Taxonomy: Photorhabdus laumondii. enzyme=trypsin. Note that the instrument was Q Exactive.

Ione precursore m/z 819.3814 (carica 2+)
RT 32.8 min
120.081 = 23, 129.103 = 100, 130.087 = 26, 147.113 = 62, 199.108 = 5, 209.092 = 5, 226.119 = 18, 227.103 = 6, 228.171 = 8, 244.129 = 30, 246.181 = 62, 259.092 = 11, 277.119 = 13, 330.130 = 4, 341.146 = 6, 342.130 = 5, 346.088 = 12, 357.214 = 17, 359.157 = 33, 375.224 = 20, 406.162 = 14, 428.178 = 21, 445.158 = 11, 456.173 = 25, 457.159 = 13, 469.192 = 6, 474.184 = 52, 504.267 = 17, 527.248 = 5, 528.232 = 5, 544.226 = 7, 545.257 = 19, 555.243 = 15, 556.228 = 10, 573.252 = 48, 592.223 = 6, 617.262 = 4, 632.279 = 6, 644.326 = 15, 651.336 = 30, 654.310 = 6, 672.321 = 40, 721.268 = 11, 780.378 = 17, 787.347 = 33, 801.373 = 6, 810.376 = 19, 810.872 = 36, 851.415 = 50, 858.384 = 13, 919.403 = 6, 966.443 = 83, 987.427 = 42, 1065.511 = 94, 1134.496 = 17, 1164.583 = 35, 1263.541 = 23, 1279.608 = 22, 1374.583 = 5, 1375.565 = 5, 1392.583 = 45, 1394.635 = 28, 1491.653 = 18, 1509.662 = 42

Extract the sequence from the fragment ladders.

Converting the precursor at m/z 819.3814 (2+) to neutral mass gives 1636.748 Da.

y series, reading in from the C-terminus, initial value water plus a proton (19.018):
y1 147.113: +128.095 = K
y2 246.181: +99.068 = V
y3 375.224: +129.043 = E
y4 504.267: +129.043 = E
y5 651.336: +147.069 = F
y6 780.378: +129.042 = E
y7 851.415: +71.037 = A
y8 966.443: +115.028 = D
y9 1065.511: +99.068 = V
y10 1164.583: +99.072 = V
y11 1279.608: +115.025 = D
y12 1394.635: +115.027 = D
y13 1509.662: +115.027 = D
The whole peptide (MH+) lies 128.09 above the last y ion, matching K

b ladder as read from the N-terminus, with a proton (1.007) as the base:
b2 244.129: +243.122 = a gap that could be D + K, or R + S
b3 359.157: +115.028 = D
b4 474.184: +115.027 = D
b5 573.252: +99.068 = V
b6 672.321: +99.069 = V
b7 787.347: +115.026 = D
b8 858.384: +71.037 = A
b9 987.427: +129.043 = E
b10 1134.496: +147.069 = F
b11 1263.541: +129.045 = E
b12 1392.583: +129.042 = E
b13 1491.653: +99.070 = V
Subtract the last b ion from the whole peptide (MH+, less water): 128.09 = K

For the matched peptide, KDDDVVDAEFEEVK, the calculated mass is 1636.747 Da.

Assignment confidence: firm, 99%
Labelled peaks: 147.113 -> y1 | 246.181 -> y2 | 375.224 -> y3 | 504.267 -> y4 | 651.336 -> y5 | 780.378 -> y6 | 851.415 -> y7 | 966.443 -> y8 | 1065.511 -> y9 | 1164.583 -> y10 | 1279.608 -> y11 | 1394.635 -> y12 | 1509.662 -> y13 | 244.129 -> b2 | 359.157 -> b3 | 474.184 -> b4 | 573.252 -> b5 | 672.321 -> b6 | 787.347 -> b7 | 858.384 -> b8 | 987.427 -> b9 | 1134.496 -> b10 | 1263.541 -> b11 | 632.279 -> b11^2+ | 1392.583 -> b12 | 1491.653 -> b13 | 129.103 -> y1-18 | 130.087 -> y1-17 | 228.171 -> y2-18 | 357.214 -> y3-18 | 226.119 -> b2-18 | 227.103 -> b2-17 | 341.146 -> b3-18 | 342.130 -> b3-17 | 456.173 -> b4-18 | 457.159 -> b4-17 | 555.243 -> b5-18 | 556.228 -> b5-17 | 654.310 -> b6-18 | 1374.583 -> b12-18 | 1375.565 -> b12-17 | 545.257 -> a5 | 644.326 -> a6 | 810.376 -> p-18^2+ | 810.872 -> p-17^2+ | 259.092 -> int EE | 277.119 -> int EF | 330.130 -> int DDV | 346.088 -> int DDD | 406.162 -> int EFE | 445.158 -> int DDDV | 120.081 -> Imm-F